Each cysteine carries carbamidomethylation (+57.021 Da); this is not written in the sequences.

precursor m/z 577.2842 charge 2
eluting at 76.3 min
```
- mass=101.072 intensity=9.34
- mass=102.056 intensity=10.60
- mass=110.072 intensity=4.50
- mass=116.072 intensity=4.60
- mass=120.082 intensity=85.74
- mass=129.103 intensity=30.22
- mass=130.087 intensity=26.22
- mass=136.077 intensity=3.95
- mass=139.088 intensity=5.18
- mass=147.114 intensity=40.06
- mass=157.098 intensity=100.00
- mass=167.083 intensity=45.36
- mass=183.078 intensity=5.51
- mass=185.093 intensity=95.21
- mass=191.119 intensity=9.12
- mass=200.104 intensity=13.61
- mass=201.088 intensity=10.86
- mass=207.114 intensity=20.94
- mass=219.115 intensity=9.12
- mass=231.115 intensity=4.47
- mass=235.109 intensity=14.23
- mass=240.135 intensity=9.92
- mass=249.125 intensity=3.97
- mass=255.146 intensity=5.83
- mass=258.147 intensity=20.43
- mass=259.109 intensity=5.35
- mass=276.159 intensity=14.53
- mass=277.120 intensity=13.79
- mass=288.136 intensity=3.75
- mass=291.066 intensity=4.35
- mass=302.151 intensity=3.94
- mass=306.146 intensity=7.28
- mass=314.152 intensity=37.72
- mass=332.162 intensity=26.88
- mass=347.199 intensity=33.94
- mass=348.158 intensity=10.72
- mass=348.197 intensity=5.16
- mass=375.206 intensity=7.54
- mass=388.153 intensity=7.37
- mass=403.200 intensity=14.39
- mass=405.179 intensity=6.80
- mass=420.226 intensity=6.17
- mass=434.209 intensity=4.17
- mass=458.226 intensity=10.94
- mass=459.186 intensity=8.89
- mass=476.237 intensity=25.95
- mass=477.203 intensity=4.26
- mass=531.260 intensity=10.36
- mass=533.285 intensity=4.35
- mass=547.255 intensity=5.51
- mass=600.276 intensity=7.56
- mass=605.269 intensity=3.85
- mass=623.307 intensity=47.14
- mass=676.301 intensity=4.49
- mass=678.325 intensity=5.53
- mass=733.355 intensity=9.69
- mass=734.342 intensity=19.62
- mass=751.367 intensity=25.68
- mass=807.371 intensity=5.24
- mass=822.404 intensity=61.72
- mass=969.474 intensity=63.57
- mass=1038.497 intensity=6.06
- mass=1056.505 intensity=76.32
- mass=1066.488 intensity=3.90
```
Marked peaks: 101.072 (immonium Q), 102.056 (immonium E), 120.082 (immonium F), 129.103 (y(1)-H2O), 130.087 (y(1)-NH3), 147.114 (y(1)), 157.098 (a(2)), 167.083 (b(2)-H2O), 185.093 (b(2)), 191.119 (int(FA-CO)), 200.104 (int(AQ)), 201.088 (int(Q[+0.9840]A)), 207.114 (int(SF-CO)), 219.115 (int(FA)), 235.109 (int(SF)), 249.125 (int(FQ[+0.9840]-CO)), 258.147 (y(2)-H2O), 276.159 (y(2)), 277.120 (int(FQ[+0.9840])), 288.136 (int(SFA-H2O)), 306.146 (int(SFA)), 314.152 (b(3)-H2O), 332.162 (b(3)), 348.158 (int(FQ[+0.9840]A)), 375.206 (a(4)), 403.200 (b(4)), 405.179 (int(QFQ[+0.9840])), 434.209 (int(SFAQ)), 458.226 (y(4)-H2O), 476.237 (y(4)), 477.203 (int(FQ[+0.9840]AE)), 531.260 (b(5)), 623.307 (y(5)), 678.325 (b(6)), 733.355 (y(6)-H2O), 734.342 (y(6)-NH3), 751.367 (y(6)), 807.371 (b(7)), 822.404 (y(7)), 969.474 (y(8)), 1038.497 (y(9)-H2O), 1056.505 (y(9))
Rank 1: PSFAQFQ[+0.9840]AEK
Estimated probability: 99%
PTMs: deamidation on Q7 | Elemental formula: C53H76N12O17 | Calculated monoisotopic mass: 1152.5451 Da | Mass error: +7.5 ppm | Cleavages seen: 9 of 9 | Source protein: Alanine aminotransferase 1 (GPT, P24298) | Position in protein: 370-379 | Neutral mass: 1152.554 Da | Residues the ladder does not order: none

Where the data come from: Sample origin: Homo sapiens. Conditions of this sample: method: Q Exactive, LC-MS/MS. Fragment ions were generated by HCD.